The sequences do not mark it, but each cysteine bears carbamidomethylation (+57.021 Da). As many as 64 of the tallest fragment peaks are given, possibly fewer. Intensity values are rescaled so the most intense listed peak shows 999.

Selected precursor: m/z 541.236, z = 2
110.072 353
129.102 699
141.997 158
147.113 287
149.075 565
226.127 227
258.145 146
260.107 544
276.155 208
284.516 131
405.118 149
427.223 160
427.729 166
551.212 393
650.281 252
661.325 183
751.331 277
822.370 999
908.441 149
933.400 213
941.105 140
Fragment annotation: 129.102 is y1-H2O, 147.113 is y1, 258.145 is y2-H2O, 260.107 is b2, 276.155 is y2, 551.212 is y4, 650.281 is y5, 751.331 is y6, 822.370 is y7, 933.400 is y8-NH3
Best candidate: MQATVCDEK
Match confidence: very high, 99%
Modifications: only the fixed ones; Calculated monoisotopic mass: 1080.4580 Da; Intensity explained: 63%; Backbone bonds with an ion: 6 of 8; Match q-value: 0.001; From protein: Integrin beta-3 (ITGB3, P05106); Residues the ladder does not order: M1-Q2, C6-D7

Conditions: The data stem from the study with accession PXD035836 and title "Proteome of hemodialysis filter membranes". The specimen is from Homo sapiens. Proteins were digested with trypsin. The fragmentation method was HCD.